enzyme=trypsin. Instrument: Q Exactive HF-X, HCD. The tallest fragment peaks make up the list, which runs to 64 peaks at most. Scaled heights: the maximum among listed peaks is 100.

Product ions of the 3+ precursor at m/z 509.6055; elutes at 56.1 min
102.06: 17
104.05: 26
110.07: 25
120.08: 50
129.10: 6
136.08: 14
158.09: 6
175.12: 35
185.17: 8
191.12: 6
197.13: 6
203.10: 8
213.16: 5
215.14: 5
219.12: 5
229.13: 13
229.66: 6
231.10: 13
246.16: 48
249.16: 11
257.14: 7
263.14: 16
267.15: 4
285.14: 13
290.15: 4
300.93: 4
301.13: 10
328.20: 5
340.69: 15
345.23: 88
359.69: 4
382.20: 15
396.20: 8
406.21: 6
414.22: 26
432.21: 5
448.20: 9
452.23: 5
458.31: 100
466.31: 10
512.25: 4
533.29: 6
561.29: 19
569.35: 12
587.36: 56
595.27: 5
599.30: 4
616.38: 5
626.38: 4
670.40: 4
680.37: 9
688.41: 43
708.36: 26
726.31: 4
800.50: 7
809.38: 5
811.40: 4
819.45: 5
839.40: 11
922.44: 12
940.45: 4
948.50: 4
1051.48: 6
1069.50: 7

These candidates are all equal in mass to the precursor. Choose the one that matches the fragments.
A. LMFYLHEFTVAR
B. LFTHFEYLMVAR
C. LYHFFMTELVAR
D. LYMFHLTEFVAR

Candidate C.

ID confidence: 0.99
Peaks accounted for: 102.06 = imm(E); 104.05 = imm(M); 110.07 = imm(H); 120.08 = imm(F); 136.08 = imm(Y); 158.09 = y1-NH3; 175.12 = y1; 185.17 = LV-CO internal; 203.10 = TE-CO internal; 213.16 = LV internal; 229.13 = y2-NH3; 229.66 = y4^2; 231.10 = TE internal; 246.16 = y2; 249.16 = a2; 257.14 = HF-CO internal; 285.14 = HF internal; 301.13 = YH internal; 328.20 = y3-NH3; 345.23 = y3; 396.20 = b3-H2O; 414.22 = b3; 432.21 = HFF internal; 448.20 = YHF internal; 458.31 = y4; 533.29 = a4; 561.29 = b4; 569.35 = y5-H2O; 587.36 = y5; 595.27 = YHFF internal; 670.40 = y6-H2O; 680.37 = a5; 688.41 = y6; 708.36 = b5; 811.40 = a6; 819.45 = y7; 839.40 = b6; 922.44 = b7-H2O; 940.45 = b7; 948.50 = y8-H2O; 1051.48 = b8-H2O; 1069.50 = b8